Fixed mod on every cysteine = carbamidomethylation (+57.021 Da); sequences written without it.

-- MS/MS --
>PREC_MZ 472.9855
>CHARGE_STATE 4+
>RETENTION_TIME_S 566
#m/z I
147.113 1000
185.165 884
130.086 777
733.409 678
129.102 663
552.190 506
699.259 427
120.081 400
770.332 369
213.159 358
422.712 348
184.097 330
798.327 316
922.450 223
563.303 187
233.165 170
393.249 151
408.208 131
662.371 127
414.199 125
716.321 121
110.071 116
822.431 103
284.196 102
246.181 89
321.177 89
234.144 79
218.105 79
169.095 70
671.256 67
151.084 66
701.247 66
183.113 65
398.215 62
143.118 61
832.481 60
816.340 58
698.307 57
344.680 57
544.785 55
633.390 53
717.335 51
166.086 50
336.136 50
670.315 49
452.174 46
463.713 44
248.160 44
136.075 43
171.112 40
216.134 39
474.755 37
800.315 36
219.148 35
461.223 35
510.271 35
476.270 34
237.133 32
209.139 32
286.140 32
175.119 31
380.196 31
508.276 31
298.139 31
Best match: FIHVSHLNASM[+15.9949]K[+100.0160]SSSK (confidence 0.90)
Modified residues: oxidation on M11 and succinylation on K12
Chemical formula: C81H129N23O27S
Calculated mass: 1887.9149 Da
Precursor error: -1.1 ppm
Explained intensity: 35%
Backbone bonds with an ion: 7 of 15
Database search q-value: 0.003
Observed mass: 1887.913 Da
Stretches of unproven order: F1-H3, V4-N8, S10-K12
Assigned peaks: y1 147.113; y1-NH3 130.086; y1-H2O 129.102; imm(F) 120.081; a2 233.165; y4 408.208; imm(H) 110.071; y3 321.177; y2 234.144; b3 398.215; b10-H2O²⁺ 544.785; y2-H2O 216.134; b8²⁺ 474.755; HVSH internal 461.223; b9²⁺ 510.271

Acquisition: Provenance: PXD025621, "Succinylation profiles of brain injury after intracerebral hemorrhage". The analysed material came from Mus musculus. Sample conditions: strain: C57BL/6; material: brain tissue; treatment: sham (saline injection); time: 3 days after surgery; extract: succinyllysine-enriched peptides. Digestion protease: trypsin. Tandem mass spectra were obtained on Q Exactive HF by means of HCD fragmentation.